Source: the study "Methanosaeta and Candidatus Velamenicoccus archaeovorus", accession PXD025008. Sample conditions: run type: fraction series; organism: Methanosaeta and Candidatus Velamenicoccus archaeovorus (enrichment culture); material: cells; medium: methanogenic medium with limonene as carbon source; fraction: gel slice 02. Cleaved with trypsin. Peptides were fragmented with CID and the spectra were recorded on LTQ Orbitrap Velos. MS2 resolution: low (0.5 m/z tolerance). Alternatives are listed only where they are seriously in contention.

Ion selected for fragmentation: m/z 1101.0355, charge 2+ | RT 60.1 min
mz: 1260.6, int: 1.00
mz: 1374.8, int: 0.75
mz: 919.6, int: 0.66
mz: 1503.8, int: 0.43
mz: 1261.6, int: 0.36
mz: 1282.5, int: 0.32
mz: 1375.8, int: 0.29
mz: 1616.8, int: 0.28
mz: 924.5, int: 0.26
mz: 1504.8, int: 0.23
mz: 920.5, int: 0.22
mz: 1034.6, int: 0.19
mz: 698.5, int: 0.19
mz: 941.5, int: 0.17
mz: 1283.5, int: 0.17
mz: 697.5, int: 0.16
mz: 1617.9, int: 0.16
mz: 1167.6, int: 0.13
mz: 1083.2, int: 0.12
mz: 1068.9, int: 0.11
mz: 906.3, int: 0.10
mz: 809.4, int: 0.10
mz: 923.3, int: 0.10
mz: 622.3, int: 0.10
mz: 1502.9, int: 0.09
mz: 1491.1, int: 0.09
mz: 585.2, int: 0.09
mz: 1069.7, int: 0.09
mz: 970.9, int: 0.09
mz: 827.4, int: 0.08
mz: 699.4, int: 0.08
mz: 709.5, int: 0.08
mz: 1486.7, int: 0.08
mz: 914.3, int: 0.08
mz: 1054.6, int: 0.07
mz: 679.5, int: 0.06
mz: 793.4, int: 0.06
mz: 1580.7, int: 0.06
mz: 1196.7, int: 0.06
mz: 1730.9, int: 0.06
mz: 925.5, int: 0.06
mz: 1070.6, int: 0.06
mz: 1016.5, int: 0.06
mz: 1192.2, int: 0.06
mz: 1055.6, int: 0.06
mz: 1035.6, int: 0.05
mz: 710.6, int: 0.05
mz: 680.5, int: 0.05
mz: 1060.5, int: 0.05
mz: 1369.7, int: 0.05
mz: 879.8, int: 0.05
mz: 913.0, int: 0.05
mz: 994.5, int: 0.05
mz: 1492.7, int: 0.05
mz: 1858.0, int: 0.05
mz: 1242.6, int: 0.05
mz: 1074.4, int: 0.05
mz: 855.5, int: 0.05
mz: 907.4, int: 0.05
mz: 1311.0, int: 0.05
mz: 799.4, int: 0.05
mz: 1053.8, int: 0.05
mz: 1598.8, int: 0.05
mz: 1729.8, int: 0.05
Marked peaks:
m/z 622.3: y6
m/z 709.5: y7
m/z 919.6: y9
m/z 1034.6: y10
m/z 1260.6: y12
m/z 1374.8: y13
m/z 1503.8: y14
m/z 1616.8: y15
m/z 1729.8: y16
m/z 585.2: b6
m/z 698.5: b7
m/z 827.4: b8
m/z 941.5: b9
m/z 1167.6: b11
m/z 1282.5: b12
m/z 1492.7: b14
m/z 1016.5: y10-H2O
m/z 1242.6: y12-H2O
m/z 1486.7: y14-NH3
m/z 1598.8: y15-H2O
m/z 913.0: y17-H2O(2+)
m/z 809.4: b8-H2O
m/z 924.5: b9-NH3
m/z 799.4: a8
m/z 699.4: b7 isotope
m/z 920.5: y9 isotope
m/z 925.5: b9-NH3 isotope
m/z 1035.6: y10 isotope
m/z 1261.6: y12 isotope
m/z 1283.5: b12 isotope
m/z 1375.8: y13 isotope
m/z 1504.8: y14 isotope
m/z 1617.9: y15 isotope
m/z 1730.9: y16 isotope
Best match: GEGDLILENPEDPLSGGM[Oxidation]TIK (90%)
Modified residues: oxidation on M18
Precursor error: -0.2 ppm
Explained intensity: 76%
Bond coverage: 9 of 20
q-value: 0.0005
Measured neutral mass: 2200.056 Da
Stretches of unproven order: G1-L5, P10-E11, P13-L14, G16-K21